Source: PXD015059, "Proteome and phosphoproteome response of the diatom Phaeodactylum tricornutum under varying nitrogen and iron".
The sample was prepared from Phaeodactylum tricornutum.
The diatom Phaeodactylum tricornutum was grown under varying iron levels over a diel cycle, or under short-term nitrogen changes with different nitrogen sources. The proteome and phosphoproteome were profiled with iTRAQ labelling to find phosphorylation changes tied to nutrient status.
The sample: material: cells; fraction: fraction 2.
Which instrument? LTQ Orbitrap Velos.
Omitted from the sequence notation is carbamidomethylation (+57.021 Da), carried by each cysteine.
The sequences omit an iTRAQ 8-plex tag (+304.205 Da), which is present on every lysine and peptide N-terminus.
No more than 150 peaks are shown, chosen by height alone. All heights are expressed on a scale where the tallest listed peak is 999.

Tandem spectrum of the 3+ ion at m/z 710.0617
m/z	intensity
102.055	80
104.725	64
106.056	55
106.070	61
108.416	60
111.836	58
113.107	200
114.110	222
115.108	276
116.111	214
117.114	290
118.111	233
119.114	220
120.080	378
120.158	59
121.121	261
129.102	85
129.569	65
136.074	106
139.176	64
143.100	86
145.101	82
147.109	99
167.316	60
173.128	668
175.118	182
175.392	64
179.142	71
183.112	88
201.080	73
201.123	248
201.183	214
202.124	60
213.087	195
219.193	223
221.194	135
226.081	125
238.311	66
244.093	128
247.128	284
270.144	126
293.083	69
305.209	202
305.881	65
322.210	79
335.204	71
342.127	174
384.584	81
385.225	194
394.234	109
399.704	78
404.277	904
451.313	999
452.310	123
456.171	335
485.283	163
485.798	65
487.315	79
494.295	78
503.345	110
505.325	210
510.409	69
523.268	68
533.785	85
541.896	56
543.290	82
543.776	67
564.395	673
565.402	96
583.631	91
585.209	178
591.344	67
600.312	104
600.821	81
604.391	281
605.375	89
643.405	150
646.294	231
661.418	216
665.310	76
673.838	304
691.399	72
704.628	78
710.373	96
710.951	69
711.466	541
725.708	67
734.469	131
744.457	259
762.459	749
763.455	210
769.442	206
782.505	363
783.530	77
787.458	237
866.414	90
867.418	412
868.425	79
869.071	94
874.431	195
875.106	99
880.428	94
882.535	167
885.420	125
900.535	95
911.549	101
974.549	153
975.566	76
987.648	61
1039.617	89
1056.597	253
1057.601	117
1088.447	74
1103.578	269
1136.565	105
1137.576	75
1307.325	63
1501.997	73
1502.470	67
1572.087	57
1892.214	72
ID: VTVGTPDENEAFLK
Match confidence: 0.99
Modifications: only the fixed ones; Theoretical neutral mass: 2127.1673 Da; Error: -1.9 ppm; Explained intensity: 45%; Bond coverage: 11 of 13; Observed mass: 2127.163 Da; Residues the ladder does not order: P6-D7, A11-F12
What each peak is: 102.055: immonium E | 113.107: reporter ion | 114.110: reporter ion | 115.108: reporter ion | 116.111: reporter ion | 117.114: reporter ion | 118.111: reporter ion | 119.114: reporter ion | 121.121: reporter ion | 305.209: whole tag | 342.127: internal-PDE | 404.277: b1 | 451.313: y1 | 452.310: y1+i | 456.171: internal-PDEN | 487.315: b2-18 | 505.325: b2 | 564.395: y2 | 565.402: y2+i | 585.209: internal-PDENE | 604.391: b3 | 643.405: b4-18 | 661.418: b4 | 734.469: a5 | 744.457: b5-18 | 762.459: b5 | 763.455: b5+i | 782.505: y4 | 911.549: y5 | 974.549: b7 | 975.566: b7+i | 1103.578: b8